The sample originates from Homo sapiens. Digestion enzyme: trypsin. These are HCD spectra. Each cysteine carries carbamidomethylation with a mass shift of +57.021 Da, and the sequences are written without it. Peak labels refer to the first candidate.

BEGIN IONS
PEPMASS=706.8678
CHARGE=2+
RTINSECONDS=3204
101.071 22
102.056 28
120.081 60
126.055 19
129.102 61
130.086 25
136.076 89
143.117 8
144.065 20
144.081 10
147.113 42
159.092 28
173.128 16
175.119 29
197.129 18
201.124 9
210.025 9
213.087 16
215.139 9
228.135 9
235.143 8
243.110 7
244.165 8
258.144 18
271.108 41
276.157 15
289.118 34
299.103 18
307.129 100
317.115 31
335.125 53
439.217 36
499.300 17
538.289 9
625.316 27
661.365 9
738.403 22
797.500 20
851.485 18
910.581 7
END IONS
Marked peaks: y(1) +K 147.113, y(2) +E 276.157, y(3) +Y 439.217, y(4) +V 538.289, y(5) +S 625.316, y(6) +I 738.403, y(7) +L 851.485, b(2) +(ac)-EY 335.125, y(1)-H2O 129.102, y(1)-NH3 130.086, y(2)-H2O 258.144, b(2)-H2O 317.115, a(1) 144.065, a(2) 307.129, IS-CO internal 173.128, IS internal 201.124, VQ internal 228.135, imm(Q) 101.071, imm(E) 102.056, imm(Y) 136.076
Suggested sequence: (ac)-EYVQLISVYEK, 0.99
Chemical formula: C66H101N13O21; Theoretical neutral mass: 1411.7235 Da; Precursor mass error: -1.7 ppm; Backbone bonds with an ion: 8 of 10; Species: Homo sapiens; Residues the ladder does not order: E1-Y2, V3-Q4